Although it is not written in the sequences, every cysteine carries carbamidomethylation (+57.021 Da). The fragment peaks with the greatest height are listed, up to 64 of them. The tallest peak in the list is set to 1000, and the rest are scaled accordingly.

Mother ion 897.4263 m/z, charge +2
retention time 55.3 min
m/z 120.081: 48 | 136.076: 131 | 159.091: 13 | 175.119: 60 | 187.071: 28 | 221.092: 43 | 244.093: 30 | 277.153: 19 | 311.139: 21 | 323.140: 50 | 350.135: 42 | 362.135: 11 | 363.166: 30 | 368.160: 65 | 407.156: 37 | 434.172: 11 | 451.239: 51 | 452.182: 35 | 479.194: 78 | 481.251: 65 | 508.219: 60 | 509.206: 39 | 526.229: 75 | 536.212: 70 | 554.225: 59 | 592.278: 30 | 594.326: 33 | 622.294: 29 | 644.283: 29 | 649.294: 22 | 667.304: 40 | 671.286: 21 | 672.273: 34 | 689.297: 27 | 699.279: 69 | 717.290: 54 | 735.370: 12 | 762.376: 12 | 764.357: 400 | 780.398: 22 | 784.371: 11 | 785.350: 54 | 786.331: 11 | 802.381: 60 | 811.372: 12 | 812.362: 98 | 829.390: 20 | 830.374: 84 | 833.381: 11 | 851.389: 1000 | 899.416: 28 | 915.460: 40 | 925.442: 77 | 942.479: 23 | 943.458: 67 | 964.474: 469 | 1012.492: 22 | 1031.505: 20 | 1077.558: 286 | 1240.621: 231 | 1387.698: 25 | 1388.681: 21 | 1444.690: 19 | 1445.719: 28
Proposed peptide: YGQ[Deamidated]GFYLISPSEFER, probability 0.90
Modified residues: deamidation on Q3; Molecular formula: C84H116N18O26; Error: +4.0 ppm; Matched intensity: 80%; Observed mass: 1792.838 Da; Residues whose order the peaks leave open: Y1-G2, S11-E14
Ion assignments:
m/z 120.081: 48 <immonium F> | 136.076: 131 <immonium Y> | 159.091: 13 <?> | 175.119: 60 <y1> | 187.071: 28 <int(GQ[Deamidated])> | 221.092: 43 <b2> | 244.093: 30 <int(GQ[Deamidated]G)> | 277.153: 19 <int(YL)> | 311.139: 21 <int(FY)> | 323.140: 50 <?> | 350.135: 42 <b3> | 362.135: 11 <?> | 363.166: 30 <?> | 368.160: 65 <int(GFY)> | 407.156: 37 <b4> | 434.172: 11 <?> | 451.239: 51 <?> | 452.182: 35 <?> | 479.194: 78 <?> | 481.251: 65 <?> | 508.219: 60 <?> | 509.206: 39 <?> | 526.229: 75 <a5> | 536.212: 70 <b5-H2O> | 554.225: 59 <b5> | 592.278: 30 <?> | 594.326: 33 <?> | 622.294: 29 <?> | 644.283: 29 <?> | 649.294: 22 <y5-H2O> | 667.304: 40 <y5> | 671.286: 21 <?> | 672.273: 34 <?> | 689.297: 27 <a6> | 699.279: 69 <b6-H2O> | 717.290: 54 <b6> | 735.370: 12 <?> | 762.376: 12 <?> | 764.357: 400 <y6> | 780.398: 22 <?> | 784.371: 11 <?> | 785.350: 54 <?> | 786.331: 11 <?> | 802.381: 60 <a7> | 811.372: 12 <?> | 812.362: 98 <b7-H2O> | 829.390: 20 <?> | 830.374: 84 <b7> | 833.381: 11 <y7-H2O> | 851.389: 1000 <y7> | 899.416: 28 <?> | 915.460: 40 <a8> | 925.442: 77 <b8-H2O> | 942.479: 23 <?> | 943.458: 67 <b8> | 964.474: 469 <y8> | 1012.492: 22 <?> | 1031.505: 20 <?> | 1077.558: 286 <y9> | 1240.621: 231 <y10> | 1387.698: 25 <y11> | 1388.681: 21 <?> | 1444.690: 19 <?> | 1445.719: 28 <?>

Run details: The sample under study is from Homo sapiens. The sample was digested using trypsin. Fragment ions were generated by HCD.